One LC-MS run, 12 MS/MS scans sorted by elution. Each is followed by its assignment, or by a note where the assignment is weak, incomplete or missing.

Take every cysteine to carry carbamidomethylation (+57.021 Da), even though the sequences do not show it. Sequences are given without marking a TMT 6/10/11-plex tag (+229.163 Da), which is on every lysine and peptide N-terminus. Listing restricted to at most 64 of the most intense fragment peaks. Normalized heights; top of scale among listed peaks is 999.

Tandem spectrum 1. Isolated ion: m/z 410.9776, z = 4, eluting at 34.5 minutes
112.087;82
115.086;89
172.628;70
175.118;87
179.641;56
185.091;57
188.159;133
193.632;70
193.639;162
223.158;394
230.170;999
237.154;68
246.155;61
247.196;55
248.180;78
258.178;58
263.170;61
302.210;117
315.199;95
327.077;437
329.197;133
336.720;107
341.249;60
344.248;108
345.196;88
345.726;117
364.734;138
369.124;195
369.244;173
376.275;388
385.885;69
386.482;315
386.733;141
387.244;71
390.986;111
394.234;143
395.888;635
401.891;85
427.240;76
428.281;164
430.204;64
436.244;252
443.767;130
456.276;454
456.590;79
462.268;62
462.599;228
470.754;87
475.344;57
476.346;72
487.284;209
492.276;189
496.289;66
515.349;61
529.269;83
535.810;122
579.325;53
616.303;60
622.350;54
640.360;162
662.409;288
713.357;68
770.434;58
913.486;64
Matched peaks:
| m/z | ion |
|---|---|
| 376.275 | y1 |
| 302.210 | y3(2+) |
| 193.639 | b1(2+) |
| 237.154 | b2(2+) |
| 329.197 | b4(2+) |
| 436.244 | b6(2+) |
| 515.349 | y2-NH3 |
| 258.178 | y2-NH3(2+) |
| 336.720 | y4-H3PO4(2+) |
| 394.234 | y5-H3PO4(2+) |
| 443.767 | y6-H3PO4(2+) |
| 487.284 | y7-H3PO4(2+) |
| 535.810 | y8-H3PO4(2+) |
| 579.325 | y9-H3PO4(2+) |
| 456.276 | b2-NH3 |
| 640.360 | b4-NH3 |
| 427.240 | b6-H2O(2+) |
| 470.754 | b7-H3PO4(2+) |
| 386.482 | parent-H3PO4(4+) |
| 112.087 | immonium R-NH3 |
| 230.170 | tag ion |
| 386.733 | parent-H3PO4(4+)+i |
Rank 1: RSPSVDS(ph)ARK
Confidence: confident, 99%

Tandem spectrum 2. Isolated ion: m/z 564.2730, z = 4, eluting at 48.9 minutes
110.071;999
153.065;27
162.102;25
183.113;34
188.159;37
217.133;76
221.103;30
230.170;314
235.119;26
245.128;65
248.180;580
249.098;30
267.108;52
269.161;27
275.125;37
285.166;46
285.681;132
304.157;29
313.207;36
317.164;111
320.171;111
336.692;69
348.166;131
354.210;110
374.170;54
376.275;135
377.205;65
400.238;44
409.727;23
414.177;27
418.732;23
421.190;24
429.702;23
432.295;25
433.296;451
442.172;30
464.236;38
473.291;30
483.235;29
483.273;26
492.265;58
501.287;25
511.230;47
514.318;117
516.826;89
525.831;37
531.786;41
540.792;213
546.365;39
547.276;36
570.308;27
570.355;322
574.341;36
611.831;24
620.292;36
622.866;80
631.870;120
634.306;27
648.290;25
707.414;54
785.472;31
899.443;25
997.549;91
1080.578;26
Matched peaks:
| m/z | ion |
|---|---|
| 376.275 | y1 |
| 433.296 | y2 |
| 570.355 | y3 |
| 285.681 | y3(2+) |
| 707.414 | y4 |
| 354.210 | y4(2+) |
| 418.732 | y5(2+) |
| 492.265 | y6(2+) |
| 1080.578 | y7 |
| 540.792 | y7(2+) |
| 377.205 | b1 |
| 464.236 | b2 |
| 409.727 | y5-H2O(2+) |
| 531.786 | y7-H2O(2+) |
| 400.238 | b2-CH4SO |
| 547.276 | b3-H3PO4 |
| 634.306 | b4-H3PO4 |
| 217.133 | int. PF-CO |
| 245.128 | int. PF |
| 249.098 | int. EH-H2O |
| 267.108 | int. EH |
| 275.125 | int. HH |
| 374.170 | int. PFE |
| 414.177 | int. FEH |
| 511.230 | int. PFEH |
| 648.290 | int. PFEHH |
| 110.071 | immonium H |
| 230.170 | tag ion |
Rank 1: M(ox)ST(ph)SQNSIPFEHHGK
Confidence: tentative, 40%
Next best: M(ox)STS(ph)QNSIPFEHHGK (doubtful, 25%); M(ox)STSQNS(ph)IPFEHHGK (doubtful, 25%)
Same sequence; the site is what is uncertain.

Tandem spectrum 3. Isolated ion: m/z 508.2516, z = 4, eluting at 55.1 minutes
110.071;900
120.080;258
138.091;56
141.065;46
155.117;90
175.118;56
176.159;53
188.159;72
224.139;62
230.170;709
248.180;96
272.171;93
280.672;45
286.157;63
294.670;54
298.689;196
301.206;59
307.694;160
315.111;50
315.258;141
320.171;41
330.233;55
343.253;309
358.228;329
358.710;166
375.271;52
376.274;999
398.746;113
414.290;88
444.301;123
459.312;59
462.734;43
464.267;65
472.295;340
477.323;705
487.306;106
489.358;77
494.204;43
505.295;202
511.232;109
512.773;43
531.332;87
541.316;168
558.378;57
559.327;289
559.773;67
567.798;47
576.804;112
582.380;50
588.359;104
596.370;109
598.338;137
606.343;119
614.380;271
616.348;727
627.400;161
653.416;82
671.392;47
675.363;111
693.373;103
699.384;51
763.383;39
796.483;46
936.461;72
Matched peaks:
| m/z | ion |
|---|---|
| 376.274 | y1 |
| 477.323 | y2 |
| 614.380 | y3 |
| 307.694 | y3(2+) |
| 343.253 | b1 |
| 472.295 | b2 |
| 559.327 | b3 |
| 616.348 | b4 |
| 763.383 | b5 |
| 459.312 | y2-H2O |
| 596.370 | y3-H2O |
| 298.689 | y3-H2O(2+) |
| 796.483 | y5-H3PO4 |
| 398.746 | y5-H3PO4(2+) |
| 464.267 | y6-H3PO4(2+) |
| 541.316 | b3-H2O |
| 598.338 | b4-H2O |
| 699.384 | b5-CH4SO |
| 315.258 | a1 |
| 444.301 | a2 |
| 531.332 | a3 |
| 110.071 | immonium H |
| 230.170 | tag ion |
Rank 1: LESGM(ox)QNMS(ph)IHTK
Confidence: fairly confident, 90%
Next best: LESGMQNM(ox)S(ph)IHTK (doubtful, 5%)
Same sequence; the site is what is uncertain.

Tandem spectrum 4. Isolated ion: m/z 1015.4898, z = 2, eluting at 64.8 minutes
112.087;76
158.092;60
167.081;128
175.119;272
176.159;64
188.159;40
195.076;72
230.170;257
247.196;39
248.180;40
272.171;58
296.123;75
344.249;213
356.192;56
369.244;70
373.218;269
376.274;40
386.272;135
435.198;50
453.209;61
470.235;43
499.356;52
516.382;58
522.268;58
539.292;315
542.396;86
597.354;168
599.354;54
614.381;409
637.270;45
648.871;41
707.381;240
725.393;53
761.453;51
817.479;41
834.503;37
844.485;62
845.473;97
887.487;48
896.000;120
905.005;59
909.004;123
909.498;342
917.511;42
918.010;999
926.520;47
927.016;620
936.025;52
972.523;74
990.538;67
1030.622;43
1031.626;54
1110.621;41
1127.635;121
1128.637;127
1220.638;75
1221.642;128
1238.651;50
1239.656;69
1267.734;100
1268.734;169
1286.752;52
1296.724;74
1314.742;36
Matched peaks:
| m/z | ion |
|---|---|
| 175.119 | y1 |
| 373.218 | y3 |
| 637.270 | y5 |
| 386.272 | b1 |
| 499.356 | b2 |
| 614.381 | b3 |
| 761.453 | b4 |
| 158.092 | y1-NH3 |
| 356.192 | y3-NH3 |
| 539.292 | y5-H3PO4 |
| 707.381 | y7-H3PO4 |
| 990.538 | y10-H3PO4 |
| 597.354 | b3-NH3 |
| 844.485 | b5-H3PO4 |
| 1127.635 | b8-H3PO4 |
| 112.087 | immonium R-NH3 |
| 230.170 | tag ion |
| 1128.637 | b8-H3PO4+i |
Rank 1: RIDFT(ph)PVSPAPS(ph)PTR
Confidence: leaning, 75%
Next best: RIDFTPVS(ph)PAPS(ph)PTR (doubtful, 25%)
Same sequence; the site is what is uncertain.

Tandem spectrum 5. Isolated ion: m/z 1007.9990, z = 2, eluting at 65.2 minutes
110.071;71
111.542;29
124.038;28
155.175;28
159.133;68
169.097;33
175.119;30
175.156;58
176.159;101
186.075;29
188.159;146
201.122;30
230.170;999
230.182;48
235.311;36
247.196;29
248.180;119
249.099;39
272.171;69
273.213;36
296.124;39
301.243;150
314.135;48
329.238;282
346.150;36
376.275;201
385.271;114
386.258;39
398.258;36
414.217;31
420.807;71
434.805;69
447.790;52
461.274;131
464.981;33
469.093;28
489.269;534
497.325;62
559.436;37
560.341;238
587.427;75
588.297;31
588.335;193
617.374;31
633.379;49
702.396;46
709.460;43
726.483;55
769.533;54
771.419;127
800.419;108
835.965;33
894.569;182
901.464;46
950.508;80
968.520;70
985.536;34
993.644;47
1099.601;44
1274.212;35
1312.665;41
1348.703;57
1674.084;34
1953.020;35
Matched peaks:
| m/z | ion |
|---|---|
| 376.275 | y1 |
| 633.379 | y3 |
| 329.238 | b1 |
| 489.269 | b2 |
| 588.335 | b3 |
| 800.419 | b5 |
| 901.464 | b6 |
| 702.396 | y4-H3PO4 |
| 301.243 | a1 |
| 461.274 | a2 |
| 560.341 | a3 |
| 296.124 | int. PDT-H2O |
| 314.135 | int. PDT |
| 230.170 | tag ion |
Rank 1: VCVPDTLNSS(ph)QEK
Confidence: fairly confident, 90%
Next best: VCVPDTLNS(ph)SQEK (doubtful, 10%)
Same sequence; the site is what is uncertain.

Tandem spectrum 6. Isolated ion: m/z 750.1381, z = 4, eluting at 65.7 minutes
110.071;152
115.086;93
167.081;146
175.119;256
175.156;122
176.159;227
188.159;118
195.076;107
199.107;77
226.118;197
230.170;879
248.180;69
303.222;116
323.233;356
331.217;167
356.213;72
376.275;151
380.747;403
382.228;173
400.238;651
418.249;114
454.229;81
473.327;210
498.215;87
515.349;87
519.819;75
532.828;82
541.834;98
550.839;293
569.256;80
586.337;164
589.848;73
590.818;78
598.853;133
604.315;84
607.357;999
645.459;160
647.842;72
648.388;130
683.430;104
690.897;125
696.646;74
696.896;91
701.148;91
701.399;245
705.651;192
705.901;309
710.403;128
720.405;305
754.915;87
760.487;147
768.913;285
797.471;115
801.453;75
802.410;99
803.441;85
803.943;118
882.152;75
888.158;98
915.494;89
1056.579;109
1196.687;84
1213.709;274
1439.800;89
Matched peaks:
| m/z | ion |
|---|---|
| 175.119 | y1 |
| 645.459 | y3 |
| 323.233 | y3(2+) |
| 760.487 | y4 |
| 380.747 | y4(2+) |
| 1213.709 | y8 |
| 607.357 | y8(2+) |
| 1439.800 | y10 |
| 720.405 | y10(2+) |
| 331.217 | b1 |
| 498.215 | b2 |
| 590.818 | b6(2+) |
| 647.842 | b7(2+) |
| 515.349 | y2-NH3 |
| 754.915 | y11-H3PO4(2+) |
| 803.441 | y12-H3PO4(2+) |
| 400.238 | b2-H3PO4 |
| 541.834 | b6-H3PO4(2+) |
| 598.853 | b7-H3PO4(2+) |
| 303.222 | a1 |
| 226.118 | int. PQ |
| 454.229 | int. PQLD |
| 569.256 | int. PQLDD |
| 683.430 | int. PLKD |
| 701.399 | int. DDIK |
| 797.471 | int. PLKDN |
| 230.170 | tag ion |
| 803.943 | y12-H3PO4(2+)+i |
Rank 1: TS(ph)PLKDNPS(ph)PEPQLDDIKR
Confidence: confident, 99%

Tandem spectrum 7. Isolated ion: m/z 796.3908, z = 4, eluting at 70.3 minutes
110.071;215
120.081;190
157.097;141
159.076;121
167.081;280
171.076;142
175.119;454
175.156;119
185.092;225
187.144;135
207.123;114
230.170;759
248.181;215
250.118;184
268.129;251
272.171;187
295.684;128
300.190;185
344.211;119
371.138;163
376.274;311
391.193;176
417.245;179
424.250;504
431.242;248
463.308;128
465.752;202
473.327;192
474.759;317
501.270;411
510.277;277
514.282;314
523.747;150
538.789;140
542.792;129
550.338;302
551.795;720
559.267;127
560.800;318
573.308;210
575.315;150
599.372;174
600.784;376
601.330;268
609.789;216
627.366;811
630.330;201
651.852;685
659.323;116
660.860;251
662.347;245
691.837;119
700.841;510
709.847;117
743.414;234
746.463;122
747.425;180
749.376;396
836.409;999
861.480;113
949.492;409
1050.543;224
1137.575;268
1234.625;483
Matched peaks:
| m/z | ion |
|---|---|
| 175.119 | y1 |
| 391.193 | y3 |
| 575.315 | y5 |
| 662.347 | y6 |
| 749.376 | y7 |
| 836.409 | y8 |
| 949.492 | y9 |
| 1050.543 | y10 |
| 1137.575 | y11 |
| 1234.625 | y12 |
| 523.747 | b7(2+) |
| 559.267 | b8(2+) |
| 609.789 | b9(2+) |
| 659.323 | b10(2+) |
| 709.847 | b11(2+) |
| 514.282 | b3-H3PO4 |
| 627.366 | b4-H3PO4 |
| 861.480 | b6-H3PO4 |
| 431.242 | b6-H3PO4(2+) |
| 474.759 | b7-H3PO4(2+) |
| 510.277 | b8-H3PO4(2+) |
| 560.800 | b9-H3PO4(2+) |
| 600.784 | b9-H2O(2+) |
| 660.860 | b11-H3PO4(2+) |
| 700.841 | b11-H2O(2+) |
| 157.097 | int. PS-CO |
| 159.076 | int. SA |
| 167.081 | int. PS-H2O |
| 185.092 | int. PS |
| 110.071 | immonium H |
| 230.170 | tag ion |
Rank 1: SQS(ph)LPHSATVTLGGTSDPSTLSSSALSER
Confidence: tentative, 60%
Next best: S(ph)QSLPHSATVTLGGTSDPSTLSSSALSER (tentative, 40%)
Same sequence; the site is what is uncertain.

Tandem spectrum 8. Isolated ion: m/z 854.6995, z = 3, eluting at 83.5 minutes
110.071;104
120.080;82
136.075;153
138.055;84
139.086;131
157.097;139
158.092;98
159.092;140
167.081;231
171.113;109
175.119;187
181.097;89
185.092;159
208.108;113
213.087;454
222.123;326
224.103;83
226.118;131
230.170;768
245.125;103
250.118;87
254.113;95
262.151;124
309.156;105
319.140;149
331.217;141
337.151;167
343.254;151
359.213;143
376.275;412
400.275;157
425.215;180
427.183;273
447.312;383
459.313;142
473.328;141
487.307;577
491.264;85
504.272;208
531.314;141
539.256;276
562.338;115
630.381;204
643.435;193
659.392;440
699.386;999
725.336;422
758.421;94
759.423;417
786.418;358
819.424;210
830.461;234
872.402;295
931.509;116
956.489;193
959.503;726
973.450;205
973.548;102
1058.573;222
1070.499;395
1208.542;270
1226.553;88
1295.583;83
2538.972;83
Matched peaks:
| m/z | ion |
|---|---|
| 175.119 | y1 |
| 262.151 | y2 |
| 425.215 | y3 |
| 539.256 | y4 |
| 725.336 | y5 |
| 872.402 | y6 |
| 973.450 | y7 |
| 1070.499 | y8 |
| 343.254 | b1 |
| 400.275 | b2 |
| 487.307 | b3 |
| 699.386 | b5 |
| 786.418 | b6 |
| 158.092 | y1-NH3 |
| 245.125 | y2-NH3 |
| 1226.553 | y10-H3PO4 |
| 956.489 | b8-H3PO4 |
| 459.313 | a3 |
| 758.421 | a6 |
| 120.080 | immonium F |
| 136.075 | immonium Y |
| 159.092 | immonium W |
| 230.170 | tag ion |
Rank 1: LGSPDSTS(ph)PSSS(ph)PTFWNYSR
Confidence: tentative, 60%
Next best: LGSPDSTS(ph)PSS(ph)SPTFWNYSR (doubtful, 10%); LGSPDST(ph)SPSSS(ph)PTFWNYSR (doubtful, 10%); LGSPDSTSPS(ph)SS(ph)PTFWNYSR (doubtful, 5%)
Same sequence; the site is what is uncertain.

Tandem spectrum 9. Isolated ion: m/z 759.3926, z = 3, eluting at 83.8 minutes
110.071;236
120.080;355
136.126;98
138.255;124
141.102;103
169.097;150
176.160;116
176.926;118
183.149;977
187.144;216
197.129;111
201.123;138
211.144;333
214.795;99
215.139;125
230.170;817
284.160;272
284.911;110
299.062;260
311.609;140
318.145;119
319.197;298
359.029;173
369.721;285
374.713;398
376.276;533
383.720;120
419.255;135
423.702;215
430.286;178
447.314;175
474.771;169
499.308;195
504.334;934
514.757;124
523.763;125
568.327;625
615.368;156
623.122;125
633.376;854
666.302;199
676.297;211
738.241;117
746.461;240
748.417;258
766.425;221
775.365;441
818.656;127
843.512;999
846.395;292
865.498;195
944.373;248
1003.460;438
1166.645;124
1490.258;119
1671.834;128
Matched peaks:
| m/z | ion |
|---|---|
| 376.276 | y1 |
| 447.314 | y2 |
| 504.334 | y3 |
| 633.376 | y4 |
| 746.461 | y5 |
| 843.512 | y6 |
| 430.286 | b2 |
| 615.368 | y4-H2O |
| 499.308 | b3-H3PO4 |
| 666.302 | b4-H3PO4 |
| 944.373 | b6-H2O |
| 230.170 | tag ion |
Rank 1: SLS(ph)S(ph)PTVTLSAPLEGAK
Confidence: fairly confident, 95%

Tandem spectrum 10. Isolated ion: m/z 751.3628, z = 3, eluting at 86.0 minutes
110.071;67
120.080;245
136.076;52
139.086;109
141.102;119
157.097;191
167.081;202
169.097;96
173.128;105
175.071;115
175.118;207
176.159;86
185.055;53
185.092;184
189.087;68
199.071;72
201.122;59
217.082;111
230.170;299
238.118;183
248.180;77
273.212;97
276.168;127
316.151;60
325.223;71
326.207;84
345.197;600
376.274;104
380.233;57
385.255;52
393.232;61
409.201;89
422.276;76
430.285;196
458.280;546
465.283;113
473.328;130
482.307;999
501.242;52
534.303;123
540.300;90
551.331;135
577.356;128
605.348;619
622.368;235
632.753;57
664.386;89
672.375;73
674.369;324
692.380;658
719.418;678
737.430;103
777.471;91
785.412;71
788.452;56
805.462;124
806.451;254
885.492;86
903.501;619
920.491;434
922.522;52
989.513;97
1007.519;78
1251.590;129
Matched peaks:
| m/z | ion |
|---|---|
| 175.118 | y1 |
| 385.255 | y3 |
| 482.307 | y4 |
| 409.201 | y7(2+) |
| 501.242 | y9(2+) |
| 345.197 | b1 |
| 458.280 | b2 |
| 605.348 | b3 |
| 692.380 | b4 |
| 805.462 | b5 |
| 920.491 | b6 |
| 1007.519 | b7 |
| 1251.590 | b9 |
| 465.283 | y4-NH3 |
| 551.331 | y5-H3PO4 |
| 276.168 | y5-H3PO4(2+) |
| 316.151 | y5-H2O(2+) |
| 622.368 | y6-H3PO4 |
| 719.418 | y7-H3PO4 |
| 806.451 | y8-H3PO4 |
| 903.501 | y9-H3PO4 |
| 674.369 | b4-H2O |
| 989.513 | b7-H2O |
| 430.285 | a2 |
| 577.356 | a3 |
| 664.386 | a4 |
| 777.471 | a5 |
| 141.102 | int. PA-CO |
| 157.097 | int. PS-CO |
| 167.081 | int. PS-H2O |
| 169.097 | int. PA |
| 173.128 | int. SL-CO |
| 185.092 | int. PS |
| 189.087 | int. SE-CO |
| 199.071 | int. SE-H2O |
| 201.122 | int. SL |
| 217.082 | int. SE |
| 120.080 | immonium F |
| 230.170 | tag ion |
Rank 1: DLFSLDSEDPSPAS(ph)PPLR
Confidence: confident, 99%

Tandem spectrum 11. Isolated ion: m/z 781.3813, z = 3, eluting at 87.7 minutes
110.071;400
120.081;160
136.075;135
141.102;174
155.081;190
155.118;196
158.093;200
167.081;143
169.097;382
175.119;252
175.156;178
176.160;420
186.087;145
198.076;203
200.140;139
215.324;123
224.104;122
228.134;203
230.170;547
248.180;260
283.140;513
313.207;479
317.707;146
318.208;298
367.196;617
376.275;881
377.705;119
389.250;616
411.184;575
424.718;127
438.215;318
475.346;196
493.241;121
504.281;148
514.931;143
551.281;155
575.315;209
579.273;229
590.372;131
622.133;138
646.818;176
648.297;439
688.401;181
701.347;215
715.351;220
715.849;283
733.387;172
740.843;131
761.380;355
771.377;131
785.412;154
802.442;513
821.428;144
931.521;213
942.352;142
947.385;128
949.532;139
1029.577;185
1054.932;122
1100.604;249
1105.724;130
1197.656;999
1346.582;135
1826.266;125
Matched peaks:
| m/z | ion |
|---|---|
| 175.119 | y1 |
| 389.250 | y3 |
| 504.281 | y4 |
| 575.315 | y5 |
| 688.401 | y6 |
| 802.442 | y7 |
| 1029.577 | y9 |
| 1100.604 | y10 |
| 1197.656 | y11 |
| 411.184 | b1 |
| 579.273 | b3 |
| 158.093 | y1-NH3 |
| 785.412 | y7-NH3 |
| 733.387 | y14-H2O(2+) |
| 648.297 | b4-H3PO4 |
| 761.380 | b5-H3PO4 |
| 551.281 | a3 |
| 283.140 | int. PAN |
| 230.170 | tag ion |
Rank 1: T(ph)PAS(ph)INATPANINLADLTR
Confidence: confident, 99%

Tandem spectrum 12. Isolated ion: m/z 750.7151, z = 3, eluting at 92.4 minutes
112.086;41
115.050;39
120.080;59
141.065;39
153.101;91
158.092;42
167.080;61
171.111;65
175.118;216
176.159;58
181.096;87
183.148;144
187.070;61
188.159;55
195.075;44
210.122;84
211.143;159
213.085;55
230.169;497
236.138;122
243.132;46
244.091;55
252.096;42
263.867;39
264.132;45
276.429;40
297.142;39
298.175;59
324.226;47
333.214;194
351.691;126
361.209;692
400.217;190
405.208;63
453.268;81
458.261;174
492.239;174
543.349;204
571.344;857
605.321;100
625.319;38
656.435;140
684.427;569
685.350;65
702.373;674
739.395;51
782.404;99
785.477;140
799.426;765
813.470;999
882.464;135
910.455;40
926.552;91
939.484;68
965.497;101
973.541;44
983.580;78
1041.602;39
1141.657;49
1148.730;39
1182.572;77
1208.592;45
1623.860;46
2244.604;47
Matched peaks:
| m/z | ion |
|---|---|
| 175.118 | y1 |
| 405.208 | y3 |
| 492.239 | y4 |
| 605.321 | y5 |
| 702.373 | y6 |
| 351.691 | y6(2+) |
| 799.426 | y7 |
| 400.217 | y7(2+) |
| 361.209 | b1 |
| 458.261 | b2 |
| 571.344 | b3 |
| 684.427 | b4 |
| 813.470 | b5 |
| 926.552 | b6 |
| 983.580 | b7 |
| 158.092 | y1-NH3 |
| 685.350 | y6-NH3 |
| 782.404 | y7-NH3 |
| 882.464 | y8-H3PO4 |
| 333.214 | a1 |
| 543.349 | a3 |
| 656.435 | a4 |
| 785.477 | a5 |
| 115.050 | int. GG |
| 171.111 | int. LG |
| 183.148 | int. PL-CO |
| 187.070 | int. GE |
| 211.143 | int. PL |
| 243.132 | int. LE |
| 244.091 | int. GGE |
| 298.175 | int. PLS |
| 324.226 | int. PLL |
| 453.268 | int. PLLE |
| 625.319 | int. PPLSTE |
| 112.086 | immonium R-NH3 |
| 230.169 | tag ion |
Rank 1: MPLLELGGETT(ph)PPLSTER
Confidence: fairly confident, 95%

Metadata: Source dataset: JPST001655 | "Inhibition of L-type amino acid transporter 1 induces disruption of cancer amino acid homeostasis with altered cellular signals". The specimen is from Homo sapiens. The proteins underwent trypsin digestion. Data were collected on Q Exactive.